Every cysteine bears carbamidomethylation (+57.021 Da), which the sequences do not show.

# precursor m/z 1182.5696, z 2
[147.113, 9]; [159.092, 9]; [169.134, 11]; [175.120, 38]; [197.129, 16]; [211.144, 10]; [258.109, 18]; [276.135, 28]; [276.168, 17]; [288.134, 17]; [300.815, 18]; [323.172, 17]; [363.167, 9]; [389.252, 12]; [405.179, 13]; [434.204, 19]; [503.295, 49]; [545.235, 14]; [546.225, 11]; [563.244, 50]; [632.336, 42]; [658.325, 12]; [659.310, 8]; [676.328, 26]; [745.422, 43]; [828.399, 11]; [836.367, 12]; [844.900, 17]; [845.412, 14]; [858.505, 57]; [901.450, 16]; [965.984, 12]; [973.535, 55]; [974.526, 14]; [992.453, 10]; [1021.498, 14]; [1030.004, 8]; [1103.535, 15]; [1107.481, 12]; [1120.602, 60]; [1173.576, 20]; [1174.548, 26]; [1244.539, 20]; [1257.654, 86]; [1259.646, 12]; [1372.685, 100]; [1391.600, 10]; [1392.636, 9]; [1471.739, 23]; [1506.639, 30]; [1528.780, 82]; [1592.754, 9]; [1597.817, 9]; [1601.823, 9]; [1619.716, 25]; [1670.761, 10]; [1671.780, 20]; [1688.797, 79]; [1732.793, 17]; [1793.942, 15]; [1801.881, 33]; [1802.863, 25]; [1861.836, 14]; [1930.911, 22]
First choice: ASFQELCGVDHFDIIENLTR - 99%
Mods: only the fixed ones | Chemical formula: C103H158N28O34S | Calculated mass: 2363.1216 Da | Precursor mass error: +1.3 ppm | Bonds covered: 18 of 19 | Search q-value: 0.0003 | From protein: Kynurenine formamidase (Afmid, M0RC77) | Taxon: Rattus norvegicus
Peak labels: 175.120 (y1+), 258.109 (int. QE), 276.135 (int. FQ), 276.168 (y2+), 288.134 (b3-H2O+), 363.167 (int. SFQ), 389.252 (y3+), 405.179 (int. FQE), 434.204 (b4+), 503.295 (y4+), 545.235 (b5-H2O+), 546.225 (b5-NH3+), 563.244 (b5+), 632.336 (y5+), 658.325 (b6-H2O+), 659.310 (b6-NH3+), 676.328 (b6+), 745.422 (y6+), 836.367 (b7+), 844.900 (y14++), 858.505 (y7+), 901.450 (y15++), 965.984 (y16++), 973.535 (y8+), 992.453 (b9+), 1021.498 (y17-NH3++), 1030.004 (y17++), 1103.535 (y18++), 1107.481 (b10+), 1120.602 (y9+), 1173.576 (precursor-H2O++), 1244.539 (b11+), 1257.654 (y10+), 1372.685 (y11+), 1391.600 (b12+), 1471.739 (y12+), 1506.639 (b13+), 1528.780 (y13+), 1619.716 (b14+), 1671.780 (y14-NH3+), 1688.797 (y14+), 1732.793 (b15+), 1801.881 (y15+), 1861.836 (b16+), 1930.911 (y16+)

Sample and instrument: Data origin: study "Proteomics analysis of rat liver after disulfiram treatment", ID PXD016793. Material from Rattus norvegicus was analysed. Conditions of this sample: strain: Sprague-Dawley; material: liver; treatment: none (standard diet alone); dose: 0 mg/kg body weight; medium: standard diet; time: 12 weeks. The digest was prepared with trypsin. Tandem mass spectra were obtained on Q Exactive by means of HCD fragmentation.